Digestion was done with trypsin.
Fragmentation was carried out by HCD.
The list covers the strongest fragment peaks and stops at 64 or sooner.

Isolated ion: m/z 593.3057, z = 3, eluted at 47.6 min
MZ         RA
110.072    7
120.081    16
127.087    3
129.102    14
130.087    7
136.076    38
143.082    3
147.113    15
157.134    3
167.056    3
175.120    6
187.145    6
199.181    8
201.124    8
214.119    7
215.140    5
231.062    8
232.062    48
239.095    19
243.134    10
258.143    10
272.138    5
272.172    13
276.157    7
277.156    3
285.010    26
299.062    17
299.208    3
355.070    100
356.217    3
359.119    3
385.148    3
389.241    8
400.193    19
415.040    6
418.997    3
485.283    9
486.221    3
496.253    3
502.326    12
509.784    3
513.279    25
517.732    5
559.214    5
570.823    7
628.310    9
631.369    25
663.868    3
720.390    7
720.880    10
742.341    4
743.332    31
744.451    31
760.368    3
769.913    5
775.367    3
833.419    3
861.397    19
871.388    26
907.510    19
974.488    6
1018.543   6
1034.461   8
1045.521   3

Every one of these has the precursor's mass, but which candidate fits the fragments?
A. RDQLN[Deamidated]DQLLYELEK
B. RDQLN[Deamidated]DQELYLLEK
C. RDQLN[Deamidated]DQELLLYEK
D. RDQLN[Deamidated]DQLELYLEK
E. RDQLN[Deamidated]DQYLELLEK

E.

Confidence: confident
Fragment ions: 129.102 is y(1)-H2O; 130.087 is y(1)-NH3; 136.076 is immonium Y; 147.113 is y(1); 215.140 is internal LE-CO; 231.062 is internal N[Deamidated]D; 243.134 is internal LE; 258.143 is y(2)-H2O; 272.138 is b(2); 276.157 is y(2); 277.156 is internal YL; 356.217 is internal LEL; 359.119 is internal N[Deamidated]DQ; 389.241 is y(3); 400.193 is b(3); 485.283 is a(4); 496.253 is b(4)-NH3; 502.326 is y(4); 509.784 is y(8)-NH3++; 513.279 is b(4); 517.732 is b(8)++; 628.310 is b(5); 631.369 is y(5); 743.332 is b(6); 744.451 is y(6); 871.388 is b(7); 907.510 is y(7); 1018.543 is y(8)-NH3; 1034.461 is b(8)